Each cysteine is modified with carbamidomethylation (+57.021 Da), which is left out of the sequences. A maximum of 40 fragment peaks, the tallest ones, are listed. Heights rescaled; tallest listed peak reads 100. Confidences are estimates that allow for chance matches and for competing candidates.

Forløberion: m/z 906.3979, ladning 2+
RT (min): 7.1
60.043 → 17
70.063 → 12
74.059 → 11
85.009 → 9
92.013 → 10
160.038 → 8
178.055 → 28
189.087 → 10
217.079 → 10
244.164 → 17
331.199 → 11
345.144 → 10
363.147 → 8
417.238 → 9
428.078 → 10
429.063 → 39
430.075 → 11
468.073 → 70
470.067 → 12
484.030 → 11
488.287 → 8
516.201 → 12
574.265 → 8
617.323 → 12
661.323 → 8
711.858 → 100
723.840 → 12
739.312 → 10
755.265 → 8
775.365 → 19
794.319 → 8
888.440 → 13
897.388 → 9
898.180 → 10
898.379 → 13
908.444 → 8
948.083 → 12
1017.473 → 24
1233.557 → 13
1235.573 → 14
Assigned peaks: 1017.473 -> y9 | 775.365 -> y7 | 244.164 -> y2 | 888.440 -> y8 | 1233.557 -> y11 | 70.063 -> imm(P) | 74.059 -> imm(T) | 331.199 -> y3 | 189.087 -> b2 | 345.144 -> b4-18 | 897.388 -> parent-18(2+) | 661.323 -> y6 | 363.147 -> b4
Candidates, best first:
  STSSDTSEELNSQDSPK (high)
Formula: C70H114N20O36; Calculated monoisotopic mass: 1810.7705 Da; Precursor mass error: +6.0 ppm; Backbone bonds with an ion: 9 of 16; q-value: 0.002

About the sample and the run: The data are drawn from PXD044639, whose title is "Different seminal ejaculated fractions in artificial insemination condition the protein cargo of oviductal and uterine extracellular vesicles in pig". Material from Sus scrofa domesticus was analysed. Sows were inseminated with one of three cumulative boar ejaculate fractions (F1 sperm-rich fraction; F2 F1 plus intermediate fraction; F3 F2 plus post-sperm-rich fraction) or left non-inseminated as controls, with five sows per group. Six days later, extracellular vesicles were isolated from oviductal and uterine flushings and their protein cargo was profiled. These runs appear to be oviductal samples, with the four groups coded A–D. Conditions of this sample: strain: Large White x Landrace crossbred sows; time: day 6 after onset of estrus or insemination; method: Agilent 6550 Q-TOF, reversed-phase C18, positive ESI, auto MS/MS. Proteolysis: trypsin. Fragmented using CID.